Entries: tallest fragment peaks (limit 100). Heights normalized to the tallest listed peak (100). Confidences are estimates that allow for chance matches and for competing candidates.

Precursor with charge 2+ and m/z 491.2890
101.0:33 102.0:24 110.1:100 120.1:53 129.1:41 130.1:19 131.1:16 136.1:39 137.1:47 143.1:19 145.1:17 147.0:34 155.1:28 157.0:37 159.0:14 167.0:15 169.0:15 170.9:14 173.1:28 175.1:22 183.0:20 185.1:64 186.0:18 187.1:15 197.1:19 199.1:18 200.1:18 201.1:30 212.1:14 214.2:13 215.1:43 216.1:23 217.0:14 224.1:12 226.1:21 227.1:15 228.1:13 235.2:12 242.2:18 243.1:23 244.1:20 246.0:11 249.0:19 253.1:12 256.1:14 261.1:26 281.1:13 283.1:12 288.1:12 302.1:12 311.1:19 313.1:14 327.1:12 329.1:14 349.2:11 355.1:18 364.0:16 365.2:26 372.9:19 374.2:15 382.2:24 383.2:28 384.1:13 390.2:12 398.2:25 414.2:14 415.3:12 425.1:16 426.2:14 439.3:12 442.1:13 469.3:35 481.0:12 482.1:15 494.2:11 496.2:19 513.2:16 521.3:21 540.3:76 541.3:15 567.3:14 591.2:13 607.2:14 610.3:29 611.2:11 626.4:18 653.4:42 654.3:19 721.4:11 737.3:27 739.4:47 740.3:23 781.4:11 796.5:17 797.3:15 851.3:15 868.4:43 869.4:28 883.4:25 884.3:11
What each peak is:
* 185.1 = y1
* 398.2 = y3
* 469.3 = y4
* 540.3 = y5
* 653.4 = y6
* 781.4 = y7
* 868.4 = y8
* 201.1 = b2
* 329.1 = b3
* 513.2 = b5
* 167.0 = y1-H2O
* 281.1 = y2-H2O
* 183.0 = b2-H2O
* 311.1 = b3-H2O
* 496.2 = b5-NH3
* 567.3 = b6-NH3
* 173.1 = a2
* 541.3 = y5 isotope
* 654.3 = y6 isotope
* 869.4 = y8 isotope
Sequence: ISQLAAVNR[Label:13C(6)15N(4)]
Confidence in the match: very strong
Modified residues: a heavy SILAC label on R9
Precursor error: -0.8 ppm
Protein: Protein PML (PML, P29590)
Position in protein: 624-632
Neutral mass: 980.563 Da

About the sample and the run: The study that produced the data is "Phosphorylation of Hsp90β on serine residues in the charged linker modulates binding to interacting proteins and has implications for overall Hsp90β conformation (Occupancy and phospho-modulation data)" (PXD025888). Derived from Homo sapiens. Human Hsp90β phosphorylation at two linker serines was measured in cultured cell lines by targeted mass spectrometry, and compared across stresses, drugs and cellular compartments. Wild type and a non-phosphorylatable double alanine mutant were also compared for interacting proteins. Instrument for these spectra: Orbitrap Fusion. Fragment tolerance: 0.5 m/z.